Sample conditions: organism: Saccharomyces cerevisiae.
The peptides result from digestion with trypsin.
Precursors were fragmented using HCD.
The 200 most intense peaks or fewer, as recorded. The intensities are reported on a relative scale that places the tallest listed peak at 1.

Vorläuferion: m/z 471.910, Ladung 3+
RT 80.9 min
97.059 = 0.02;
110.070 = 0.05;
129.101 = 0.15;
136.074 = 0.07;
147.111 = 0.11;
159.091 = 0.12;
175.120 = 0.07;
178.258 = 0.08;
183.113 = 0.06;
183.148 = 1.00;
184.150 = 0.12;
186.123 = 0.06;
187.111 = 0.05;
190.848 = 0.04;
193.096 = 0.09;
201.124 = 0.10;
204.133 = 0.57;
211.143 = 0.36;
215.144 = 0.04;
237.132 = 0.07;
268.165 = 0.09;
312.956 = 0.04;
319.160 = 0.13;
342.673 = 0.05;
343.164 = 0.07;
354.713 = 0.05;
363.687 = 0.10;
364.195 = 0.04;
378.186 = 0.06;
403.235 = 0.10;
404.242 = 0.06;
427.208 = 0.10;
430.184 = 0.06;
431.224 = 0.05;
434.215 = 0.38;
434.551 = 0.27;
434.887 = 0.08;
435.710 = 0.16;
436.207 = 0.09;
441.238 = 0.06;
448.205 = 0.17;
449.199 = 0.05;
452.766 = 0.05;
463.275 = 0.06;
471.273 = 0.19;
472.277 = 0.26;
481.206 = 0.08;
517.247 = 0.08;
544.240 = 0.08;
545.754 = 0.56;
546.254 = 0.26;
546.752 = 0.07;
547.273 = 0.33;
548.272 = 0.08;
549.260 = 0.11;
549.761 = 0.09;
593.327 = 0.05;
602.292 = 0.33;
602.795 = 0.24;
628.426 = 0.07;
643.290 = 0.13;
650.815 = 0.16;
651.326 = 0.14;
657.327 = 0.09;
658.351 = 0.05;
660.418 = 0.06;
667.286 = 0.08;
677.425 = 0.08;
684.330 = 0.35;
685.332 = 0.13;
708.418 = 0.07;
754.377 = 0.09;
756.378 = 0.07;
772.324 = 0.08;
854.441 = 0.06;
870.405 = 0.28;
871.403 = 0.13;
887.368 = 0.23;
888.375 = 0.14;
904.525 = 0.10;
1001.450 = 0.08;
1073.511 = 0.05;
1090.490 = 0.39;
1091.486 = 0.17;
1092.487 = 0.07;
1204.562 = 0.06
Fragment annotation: 183.148 = a2; 204.133 = y2; 545.754 = y9 2+; 1090.490 = y9; 434.215 = y11 3+; 211.143 = b2; 684.330 = y6; 602.292 = y10 2+; 547.273 = y5; 870.405 = y7; 434.551 = y11 3+ M+1; 546.254 = y9 2+ M+1; 602.795 = y10 2+ M+1; 448.205 = y4; 1091.486 = y9 M+1; 435.710 = y7 2+; 650.815 = y11 2+; 129.101 = y1-H2O; 685.332 = y6 M+1; 319.160 = y3; 871.403 = y7 M+1; 159.091 = imm W; 184.150 = a2 M+1; 147.111 = y1; 268.165 = int PIG; 436.207 = y7 2+ M+1; 517.247 = y8 2+; 434.887 = y11 3+ M+2; 548.272 = y5 M+1; 481.206 = int HVED; 136.074 = imm Y; 546.752 = y9 2+ M+2; 1092.487 = y9 M+2; 186.123 = y2-H2O; 430.184 = y4-H2O; 342.673 = y6 2+; 110.070 = imm H; 187.111 = y2-NH3
Peptide: IPIGYWHVEDGK
Confidence: firm
Theoretical neutral mass: 1412.7089 Da
Cleavages seen: 11 of 11
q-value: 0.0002
Precursor neutral mass: 1412.708 Da
Order not shown by the fragments: none